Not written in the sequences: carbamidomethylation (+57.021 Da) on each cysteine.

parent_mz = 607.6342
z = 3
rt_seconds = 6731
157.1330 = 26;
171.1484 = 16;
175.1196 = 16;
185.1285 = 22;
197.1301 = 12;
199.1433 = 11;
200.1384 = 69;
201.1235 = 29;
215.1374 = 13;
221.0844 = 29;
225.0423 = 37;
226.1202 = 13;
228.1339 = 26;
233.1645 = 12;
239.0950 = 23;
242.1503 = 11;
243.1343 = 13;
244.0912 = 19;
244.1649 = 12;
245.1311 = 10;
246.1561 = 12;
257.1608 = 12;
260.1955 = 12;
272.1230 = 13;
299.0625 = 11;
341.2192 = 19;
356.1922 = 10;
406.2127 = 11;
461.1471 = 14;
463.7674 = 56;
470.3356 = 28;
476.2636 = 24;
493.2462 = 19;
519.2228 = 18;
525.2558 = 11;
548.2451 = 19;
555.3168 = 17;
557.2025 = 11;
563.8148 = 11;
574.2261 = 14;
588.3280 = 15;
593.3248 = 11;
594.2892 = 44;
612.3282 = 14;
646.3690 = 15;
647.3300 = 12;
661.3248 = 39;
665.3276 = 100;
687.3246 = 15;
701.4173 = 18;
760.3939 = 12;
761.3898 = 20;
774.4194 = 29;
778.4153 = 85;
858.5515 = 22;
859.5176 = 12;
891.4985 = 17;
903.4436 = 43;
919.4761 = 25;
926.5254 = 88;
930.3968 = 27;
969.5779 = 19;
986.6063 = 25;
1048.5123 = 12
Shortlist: {"GNCEIINELLATSMQK": "99%"}
Modified residues: only the fixed ones
Theoretical neutral mass: 1819.8808 Da
Backbone bonds with an ion: 9 of 15
Stretches of unproven order: G1-E4, N7-E8, M14-K16
Peak annotations:
| m/z | ion |
|---|---|
| 257.1608 | y2-H2O |
| 341.2192 | int IIN |
| 406.2127 | y3 |
| 461.1471 | b4 |
| 493.2462 | y4 |
| 557.2025 | b5-NH3 |
| 574.2261 | b5 |
| 594.2892 | y5 |
| 647.3300 | y6-H2O |
| 665.3276 | y6 |
| 687.3246 | b6 |
| 760.3939 | y7-H2O |
| 761.3898 | y7-NH3 |
| 778.4153 | y7 |
| 891.4985 | y8 |
| 930.3968 | b8 |

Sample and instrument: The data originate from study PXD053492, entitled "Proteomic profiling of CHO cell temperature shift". Sample species: Cricetulus griseus. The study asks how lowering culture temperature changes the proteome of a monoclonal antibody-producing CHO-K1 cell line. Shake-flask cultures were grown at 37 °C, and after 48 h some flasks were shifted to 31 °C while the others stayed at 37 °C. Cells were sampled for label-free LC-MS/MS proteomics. Recorded for this sample: strain: CHO-K1 (monoclonal antibody producing); material: cells; medium: SFM-II; treatment: temperature shift to 31 °C. Protein cleavage by trypsin. Precursors were fragmented using HCD; instrument: Orbitrap Eclipse.